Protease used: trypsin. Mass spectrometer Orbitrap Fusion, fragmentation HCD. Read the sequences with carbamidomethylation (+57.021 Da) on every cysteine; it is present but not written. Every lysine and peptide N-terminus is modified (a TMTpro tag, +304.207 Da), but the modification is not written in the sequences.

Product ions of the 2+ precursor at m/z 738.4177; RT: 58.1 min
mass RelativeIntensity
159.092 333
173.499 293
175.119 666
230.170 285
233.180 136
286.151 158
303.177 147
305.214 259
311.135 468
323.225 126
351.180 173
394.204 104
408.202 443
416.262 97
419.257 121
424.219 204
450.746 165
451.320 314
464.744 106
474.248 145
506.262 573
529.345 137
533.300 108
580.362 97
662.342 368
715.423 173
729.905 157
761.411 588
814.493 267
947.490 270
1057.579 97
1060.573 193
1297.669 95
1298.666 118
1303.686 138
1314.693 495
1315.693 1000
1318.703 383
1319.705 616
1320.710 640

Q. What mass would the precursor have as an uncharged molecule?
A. That works out to 1474.821 Da: (m/z − 1.00728) × 2.

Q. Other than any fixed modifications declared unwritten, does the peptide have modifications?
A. None.

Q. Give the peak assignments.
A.
| m/z | ion |
|---|---|
| 159.092 | Imm-W |
| 175.119 | y1 |
| 286.151 | y2-NH3 |
| 303.177 | y2 |
| 305.214 | cleaved tag |
| 416.262 | y3 |
| 419.257 | b1 |
| 529.345 | y4 |
| 533.300 | b2 |
| 662.342 | b3 |
| 715.423 | y5 |
| 729.905 | prec-NH3++ |
| 761.411 | b4 |
| 814.493 | y6 |
| 947.490 | b5 |
| 1057.579 | y8 |
| 1060.573 | b6 |

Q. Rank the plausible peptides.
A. NNEVWLIQR
Match confidence: 99%
Other contenders: none in contention

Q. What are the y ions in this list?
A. y1, y2, y3, y4, y5, y6 and y8.

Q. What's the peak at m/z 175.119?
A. The signal at m/z 175.119 corresponds to y1, namely the last residue (R), charge 1+.

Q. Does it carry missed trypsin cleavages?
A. None.